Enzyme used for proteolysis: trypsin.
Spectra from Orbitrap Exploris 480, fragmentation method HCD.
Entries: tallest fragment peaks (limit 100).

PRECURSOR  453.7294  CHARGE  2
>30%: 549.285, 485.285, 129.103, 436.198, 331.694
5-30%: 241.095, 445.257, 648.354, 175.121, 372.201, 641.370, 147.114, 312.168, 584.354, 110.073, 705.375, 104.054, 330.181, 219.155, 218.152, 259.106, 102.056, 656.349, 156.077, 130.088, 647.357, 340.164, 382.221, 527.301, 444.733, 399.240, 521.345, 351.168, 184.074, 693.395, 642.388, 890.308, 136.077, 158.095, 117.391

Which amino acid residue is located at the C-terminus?
It is arginine (R).

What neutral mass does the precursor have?
905.444 Da, the result of (m/z minus 1.00728) times 2.

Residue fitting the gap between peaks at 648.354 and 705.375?
Delta = 57.021; match: glycine (G) (residue mass 57.021).

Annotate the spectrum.
ion	m/z
y_1 +R	175.121
y_3 +NM[+15.9949]	436.198
y_4 +I	549.285
y_5 +V	648.354
y_6 +G	705.375
b_4	259.106
y_1-NH3	158.095
y_3-CH4SO	372.201
y_4-CH4SO	485.285
y_5-CH4SO	584.354
b_3-H2O	184.074
b_4-H2O	241.095
b_5-H2O	340.164
M immonium	104.054

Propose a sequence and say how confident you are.
GGSGVINM[+15.9949]R
Estimated confidence: high

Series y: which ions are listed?
y1, y3, y4, y5 and y6.